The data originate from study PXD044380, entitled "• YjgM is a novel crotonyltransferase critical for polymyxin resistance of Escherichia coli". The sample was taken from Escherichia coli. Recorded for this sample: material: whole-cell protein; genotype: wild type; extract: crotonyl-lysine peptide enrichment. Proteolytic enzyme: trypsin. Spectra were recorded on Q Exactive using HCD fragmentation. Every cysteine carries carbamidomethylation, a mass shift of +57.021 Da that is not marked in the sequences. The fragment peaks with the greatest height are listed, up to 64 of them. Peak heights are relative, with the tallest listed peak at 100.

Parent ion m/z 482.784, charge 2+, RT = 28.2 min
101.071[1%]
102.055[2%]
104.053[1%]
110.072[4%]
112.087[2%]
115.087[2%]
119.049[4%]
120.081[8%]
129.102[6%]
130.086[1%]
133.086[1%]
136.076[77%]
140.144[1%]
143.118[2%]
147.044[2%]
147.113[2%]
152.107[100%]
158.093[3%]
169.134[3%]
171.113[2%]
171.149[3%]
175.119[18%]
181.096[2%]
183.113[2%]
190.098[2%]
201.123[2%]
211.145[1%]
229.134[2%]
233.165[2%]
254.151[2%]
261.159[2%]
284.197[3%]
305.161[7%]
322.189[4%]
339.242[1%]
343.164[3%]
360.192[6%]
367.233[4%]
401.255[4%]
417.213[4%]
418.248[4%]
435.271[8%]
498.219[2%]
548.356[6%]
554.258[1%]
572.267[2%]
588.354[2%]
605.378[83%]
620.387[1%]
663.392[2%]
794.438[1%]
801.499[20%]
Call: YK[Crotonyl]GILFR [very likely]
Modified residues: crotonylation on K2
Chemical formula: C48H73N11O10
Matched intensity: 64%
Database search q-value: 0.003
From protein: Putative glycosyltransferase WbbK (wbbK, P37751)
Protein positions: 115-121
Observed mass: 963.553 Da
Cleavage: one end was not made by the enzyme
Residues the ladder does not order: none
Peak assignments:
- y1, 175.119
- y2, 322.189
- y3, 435.271
- y4, 548.356
- y5, 605.378
- y6, 801.499
- y6(2+), 401.255
- b2, 360.192
- b3, 417.213
- y1-NH3, 158.093
- y2-NH3, 305.161
- y3-NH3, 418.248
- y5-NH3, 588.354
- b2-NH3, 343.164
- internal-GI-CO, 143.118
- internal-GI, 171.113
- internal-LF-CO, 233.165
- internal-K[Crotonyl]G, 254.151
- internal-LF, 261.159
- internal-GIL, 284.197
- internal-K[Crotonyl]GI, 367.233
- immonium R-NH3, 112.087
- immonium F, 120.081
- immonium Y, 136.076